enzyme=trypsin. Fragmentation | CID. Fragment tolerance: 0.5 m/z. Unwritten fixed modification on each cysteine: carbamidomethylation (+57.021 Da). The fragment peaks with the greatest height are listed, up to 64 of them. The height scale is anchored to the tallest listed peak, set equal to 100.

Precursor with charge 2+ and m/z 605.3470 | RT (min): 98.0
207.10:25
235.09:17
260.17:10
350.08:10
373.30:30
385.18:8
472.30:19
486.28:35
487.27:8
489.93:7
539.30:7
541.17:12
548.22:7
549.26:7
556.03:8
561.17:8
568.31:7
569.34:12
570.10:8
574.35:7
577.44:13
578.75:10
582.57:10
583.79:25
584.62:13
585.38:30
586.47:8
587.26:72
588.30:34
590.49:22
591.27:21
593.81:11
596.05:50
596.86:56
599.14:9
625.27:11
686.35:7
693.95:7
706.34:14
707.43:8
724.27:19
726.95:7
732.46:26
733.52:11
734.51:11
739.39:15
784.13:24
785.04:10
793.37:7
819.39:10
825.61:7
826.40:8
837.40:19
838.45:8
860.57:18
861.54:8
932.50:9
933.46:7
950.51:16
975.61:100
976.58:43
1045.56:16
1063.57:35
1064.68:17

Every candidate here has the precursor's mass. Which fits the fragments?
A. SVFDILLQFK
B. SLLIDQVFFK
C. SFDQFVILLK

C, which is SFDQFVILLK.

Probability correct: 99%
Explained peaks:
260.17 → y2
373.30 → y3
486.28 → y4
585.38 → y5
732.46 → y6
860.57 → y7
975.61 → y8
235.09 → b2
350.08 → b3
625.27 → b5
724.27 → b6
837.40 → b7
950.51 → b8
1063.57 → b9
568.31 → y5-NH3
706.34 → b6-H2O
819.39 → b7-H2O
932.50 → b8-H2O
1045.56 → b9-H2O
207.10 → a2
596.05 → precursor-H2O²⁺
487.27 → y4 iso1
586.47 → y5 iso1
733.52 → y6 iso1
838.45 → b7 iso1
861.54 → y7 iso1
976.58 → y8 iso1
1064.68 → b9 iso1